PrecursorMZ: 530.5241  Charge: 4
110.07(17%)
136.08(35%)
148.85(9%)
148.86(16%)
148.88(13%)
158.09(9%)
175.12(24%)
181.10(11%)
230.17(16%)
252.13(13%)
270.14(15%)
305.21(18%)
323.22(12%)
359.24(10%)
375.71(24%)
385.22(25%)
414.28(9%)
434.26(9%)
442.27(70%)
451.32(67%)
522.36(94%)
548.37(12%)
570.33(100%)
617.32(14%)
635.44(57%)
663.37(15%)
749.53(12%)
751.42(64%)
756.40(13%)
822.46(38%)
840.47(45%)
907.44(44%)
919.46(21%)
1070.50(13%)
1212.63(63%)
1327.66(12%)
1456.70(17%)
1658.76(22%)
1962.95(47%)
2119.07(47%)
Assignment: [TMTpro]-RSDEDYLYREELAR - very high
Theoretical neutral mass: 2118.0666 Da | Mass error: +0.3 ppm | Bonds covered: 8 of 13 | Protein match: NADPH--cytochrome P450 reductase (Por, P37040) | Residues: 568-581 | Organism: Mus musculus | Stretches of unproven order: S2-D3, L7-R9, L12-A13
Identified fragments: {"y9": 1212.63, "prec": 2119.07, "b5": 907.44, "Imm-Y": 136.08, "y1": 175.12, "y13": 1658.76, "y7-NH3": 919.46, "tag ion": 305.21, "y11": 1456.70, "b3": 663.37, "y5": 617.32, "b6": 1070.50, "y6-NH3": 756.40, "y10": 1327.66, "y3": 359.24, "y1-NH3": 158.09}

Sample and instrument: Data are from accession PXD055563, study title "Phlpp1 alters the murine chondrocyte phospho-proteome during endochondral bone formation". Sample origin: Mus musculus. Conditions of this sample: material: chondrocytes; extract: total protein (unenriched); fraction: 11. Proteins were proteolysed with trypsin. MS used: Orbitrap Fusion Lumos.